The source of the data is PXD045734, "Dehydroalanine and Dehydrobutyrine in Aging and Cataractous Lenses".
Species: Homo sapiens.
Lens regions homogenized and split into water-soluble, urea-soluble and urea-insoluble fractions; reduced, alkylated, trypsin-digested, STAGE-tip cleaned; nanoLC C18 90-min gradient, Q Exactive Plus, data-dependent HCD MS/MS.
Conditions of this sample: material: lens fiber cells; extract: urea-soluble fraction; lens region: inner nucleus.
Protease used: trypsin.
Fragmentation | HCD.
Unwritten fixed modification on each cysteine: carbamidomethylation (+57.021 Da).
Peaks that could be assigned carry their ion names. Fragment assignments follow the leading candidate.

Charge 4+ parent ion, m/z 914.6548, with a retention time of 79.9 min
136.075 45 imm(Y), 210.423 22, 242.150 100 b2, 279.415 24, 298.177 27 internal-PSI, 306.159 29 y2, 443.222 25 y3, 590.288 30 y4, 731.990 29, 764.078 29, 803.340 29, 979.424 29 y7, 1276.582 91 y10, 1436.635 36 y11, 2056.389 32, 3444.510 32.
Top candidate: IQIFEKGDFSGQMYETTEDCPSIMEQ(+0.98)FHMR (0.55); or something else (0.45)
Precursor neutral mass: 3654.590 Da